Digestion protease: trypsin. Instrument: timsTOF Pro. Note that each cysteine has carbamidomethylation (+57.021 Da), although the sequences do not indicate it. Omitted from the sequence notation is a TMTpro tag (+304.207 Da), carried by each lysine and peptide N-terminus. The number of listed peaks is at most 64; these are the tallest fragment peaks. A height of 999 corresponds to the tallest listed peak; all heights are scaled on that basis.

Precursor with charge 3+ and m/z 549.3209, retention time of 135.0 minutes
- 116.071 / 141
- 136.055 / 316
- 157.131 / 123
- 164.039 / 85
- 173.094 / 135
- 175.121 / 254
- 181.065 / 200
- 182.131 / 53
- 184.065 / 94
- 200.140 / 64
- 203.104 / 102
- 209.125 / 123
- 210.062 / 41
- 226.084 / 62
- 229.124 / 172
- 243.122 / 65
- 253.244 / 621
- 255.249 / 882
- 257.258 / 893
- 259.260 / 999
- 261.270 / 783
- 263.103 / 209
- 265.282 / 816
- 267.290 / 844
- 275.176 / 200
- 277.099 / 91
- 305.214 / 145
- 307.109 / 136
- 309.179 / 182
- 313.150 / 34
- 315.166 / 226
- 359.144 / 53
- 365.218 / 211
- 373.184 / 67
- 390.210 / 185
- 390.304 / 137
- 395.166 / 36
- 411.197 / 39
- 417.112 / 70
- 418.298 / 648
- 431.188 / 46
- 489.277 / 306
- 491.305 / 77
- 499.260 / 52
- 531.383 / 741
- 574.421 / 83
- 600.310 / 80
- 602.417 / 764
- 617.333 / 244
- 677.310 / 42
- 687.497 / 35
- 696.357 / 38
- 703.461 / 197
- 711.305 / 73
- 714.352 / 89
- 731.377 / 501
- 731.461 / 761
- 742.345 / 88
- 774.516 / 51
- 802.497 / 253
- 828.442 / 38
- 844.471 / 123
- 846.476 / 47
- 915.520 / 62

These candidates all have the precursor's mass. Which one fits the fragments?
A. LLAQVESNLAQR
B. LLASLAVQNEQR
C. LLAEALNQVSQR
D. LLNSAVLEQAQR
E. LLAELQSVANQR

C fits best.

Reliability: 0.99
Marked peaks: [(602.417, "b3"), (731.461, "b4"), (531.383, "b2"), (418.298, "b1"), (731.377, "y6"), (489.277, "y4"), (175.121, "y1"), (802.497, "b5"), (617.333, "y5"), (315.166, "int(QVS)"), (703.461, "a4"), (390.210, "y3"), (305.214, "intact tag"), (390.304, "a1"), (844.471, "y7"), (714.352, "y6-NH3"), (574.421, "a3"), (600.310, "y5-NH3"), (373.184, "y3-NH3")]